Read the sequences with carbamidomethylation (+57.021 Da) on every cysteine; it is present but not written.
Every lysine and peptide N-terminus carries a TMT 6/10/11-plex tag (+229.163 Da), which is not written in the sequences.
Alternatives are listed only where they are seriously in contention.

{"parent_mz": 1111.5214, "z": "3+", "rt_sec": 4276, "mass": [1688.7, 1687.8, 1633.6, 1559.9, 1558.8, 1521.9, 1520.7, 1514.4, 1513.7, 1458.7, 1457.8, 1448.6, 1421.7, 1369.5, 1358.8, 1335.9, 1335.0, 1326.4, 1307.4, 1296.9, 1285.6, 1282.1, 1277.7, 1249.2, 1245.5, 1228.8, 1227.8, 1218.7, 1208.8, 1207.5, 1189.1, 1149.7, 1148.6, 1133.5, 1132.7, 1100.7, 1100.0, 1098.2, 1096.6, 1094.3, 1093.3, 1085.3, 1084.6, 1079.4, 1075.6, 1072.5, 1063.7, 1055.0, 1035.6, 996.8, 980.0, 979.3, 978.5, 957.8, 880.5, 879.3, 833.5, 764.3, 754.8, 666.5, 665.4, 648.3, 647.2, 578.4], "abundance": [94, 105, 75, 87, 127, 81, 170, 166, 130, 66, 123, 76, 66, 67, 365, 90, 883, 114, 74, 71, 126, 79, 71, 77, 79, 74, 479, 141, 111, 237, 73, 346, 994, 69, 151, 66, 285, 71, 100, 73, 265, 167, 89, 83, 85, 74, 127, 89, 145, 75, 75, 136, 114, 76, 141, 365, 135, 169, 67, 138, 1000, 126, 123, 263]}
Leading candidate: LM[Oxidation]SANASDLPLSIECFMNDVDVSGTMNR (confidence 99%)
Formula: C135[13C]4H227N36[15N]O49S4 | Calculated monoisotopic mass: 3331.5396 Da | Precursor mass error: +0.8 ppm | Share of listed intensity explained: 61% | Backbone bonds with an ion: 12 of 27 | Protein match: Heat shock 70 kDa protein 4 (HSPA4, P34932) | Residues: 276-303 | Organism: Homo sapiens | Order not fixed by the main ion series: L1-A6, S7-D8, P10-L11, S12-I13, C15-M17, N18-D19, G24-R28
Annotation:
| m/z | ion |
|---|---|
| 578.4 | y(5) |
| 665.4 | y(6) |
| 764.3 | y(7) |
| 879.3 | y(8) |
| 978.5 | y(9) |
| 1207.5 | y(11) |
| 833.5 | b(6) |
| 1035.6 | b(8) |
| 1148.6 | b(9) |
| 1358.8 | b(11) |
| 1558.8 | b(13) |
| 1687.8 | b(14) |
| 1063.7 | b(17)²⁺ |
| 1227.8 | b(20)²⁺ |
| 1335.0 | b(22)²⁺ |
| 1075.6 | y(10)-H2O |
| 1218.7 | b(20)-H2O²⁺ |
| 1513.7 | b(26)-H2O²⁺ |
| 648.3 | b(4) or y(6)-NH3 |
| 1093.3 | y(19)²⁺ or y(10) |
| 666.5 | y(6) iso1 |
| 1559.9 | b(13) iso1 |
| 1688.7 | b(14) iso1 |

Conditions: Sample: Homo sapiens. Conditions of this sample: material: cell line lysate. Enzyme used for proteolysis: trypsin. Fragment spectra were generated by CID and measured on Orbitrap Fusion. Expect fragment mass errors of up to 0.5 m/z.